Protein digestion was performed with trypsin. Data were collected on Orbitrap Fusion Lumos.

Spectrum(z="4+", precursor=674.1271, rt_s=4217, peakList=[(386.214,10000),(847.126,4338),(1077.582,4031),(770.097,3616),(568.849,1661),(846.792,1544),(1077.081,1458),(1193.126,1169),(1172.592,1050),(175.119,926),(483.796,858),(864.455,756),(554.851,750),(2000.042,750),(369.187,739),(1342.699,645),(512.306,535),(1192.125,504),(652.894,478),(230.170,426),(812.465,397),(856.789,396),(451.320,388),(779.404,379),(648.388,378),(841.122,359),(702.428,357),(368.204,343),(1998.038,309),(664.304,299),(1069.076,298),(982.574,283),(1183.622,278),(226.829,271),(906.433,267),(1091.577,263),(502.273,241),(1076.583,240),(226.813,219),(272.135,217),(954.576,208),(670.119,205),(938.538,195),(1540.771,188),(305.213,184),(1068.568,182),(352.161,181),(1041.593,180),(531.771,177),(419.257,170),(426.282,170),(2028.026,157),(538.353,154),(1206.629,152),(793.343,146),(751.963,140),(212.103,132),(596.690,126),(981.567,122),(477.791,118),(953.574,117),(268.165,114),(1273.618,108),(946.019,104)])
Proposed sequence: [TMTpro]-NK[TMTpro]DGIPAVVERLEYDPNR (prob. 99%)
PTMs: a TMTpro tag on the N-terminus and a TMTpro tag on K2
Error: -0.0 ppm
Explained intensity: 50%
Bonds covered: 14 of 17
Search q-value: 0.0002
Observed mass: 2692.479 Da
Residues the ladder does not order: P6-A7, Y14-D15, P16-N17
Explained peaks:
175.119  y1
212.103  PN internal
268.165  GIP internal
272.135  y2-17
305.213  whole tag
368.204  y3-18
369.187  y3-17
386.214  y3
419.257  b1
426.282  b2(2+)
483.796  b3(2+)
512.306  b4(2+)
531.771  y8(2+)
568.849  b5(2+)
596.690  b11(3+)
652.894  b7(2+)
664.304  y5
702.428  b8(2+)
751.963  b9(2+)
770.097  b15(3+)
779.404  y13(2+)
793.343  y6
864.455  y15(2+)
906.433  y7
1273.618  y10-17
1540.771  y13-17